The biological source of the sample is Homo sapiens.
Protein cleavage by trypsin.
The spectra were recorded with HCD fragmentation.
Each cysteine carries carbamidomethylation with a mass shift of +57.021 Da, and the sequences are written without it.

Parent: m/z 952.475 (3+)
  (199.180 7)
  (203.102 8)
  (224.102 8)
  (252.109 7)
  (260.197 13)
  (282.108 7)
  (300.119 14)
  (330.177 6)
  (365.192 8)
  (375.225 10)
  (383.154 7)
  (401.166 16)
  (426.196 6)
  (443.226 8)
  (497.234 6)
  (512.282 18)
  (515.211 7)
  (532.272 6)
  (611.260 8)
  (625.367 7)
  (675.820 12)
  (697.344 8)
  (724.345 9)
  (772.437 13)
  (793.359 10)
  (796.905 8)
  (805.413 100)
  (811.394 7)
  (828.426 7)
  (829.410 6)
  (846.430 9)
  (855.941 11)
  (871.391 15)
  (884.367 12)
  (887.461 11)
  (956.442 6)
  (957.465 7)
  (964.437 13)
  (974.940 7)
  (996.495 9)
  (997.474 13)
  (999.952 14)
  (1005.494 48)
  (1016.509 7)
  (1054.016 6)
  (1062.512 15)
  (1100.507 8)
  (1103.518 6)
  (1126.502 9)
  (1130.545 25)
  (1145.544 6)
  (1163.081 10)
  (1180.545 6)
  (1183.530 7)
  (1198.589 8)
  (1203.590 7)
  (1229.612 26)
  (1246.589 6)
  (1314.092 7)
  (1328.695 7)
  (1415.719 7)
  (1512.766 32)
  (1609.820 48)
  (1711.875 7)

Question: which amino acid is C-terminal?
K, that is, lysine.

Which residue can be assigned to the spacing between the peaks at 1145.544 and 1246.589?
Difference 101.045, in line with threonine (T) (residue mass 101.048).

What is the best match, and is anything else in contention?
[Carbamyl]-TTSKASLNPSDTPPSVVNEDFLHDLK 0.99

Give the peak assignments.
260.197: y2, 282.108: PSD-18 internal, 300.119: PSD internal, 375.225: y3, 401.166: PSDT internal, 443.226: b4-18, 512.282: y4, 532.272: b5, 625.367: y5, 772.437: y6, 796.905: y14-17(2+), 805.413: y14(2+), 828.426: b8-18, 829.410: b8-17, 846.430: b8, 855.941: y15(2+), 887.461: y7, 996.495: y18-18(2+), 1005.494: y18(2+), 1016.509: y8, 1062.512: y19(2+), 1130.545: y9, 1145.544: b11, 1229.612: y10, 1246.589: b12, 1328.695: y11, 1415.719: y12, 1512.766: y13, 1609.820: y14

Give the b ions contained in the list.
b5, b8, b11 and b12.

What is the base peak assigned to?
The peak at m/z 805.413 comes from y14(2+), that is, the last 14 residues (PPSVVNEDFLHDLK), charge 2+.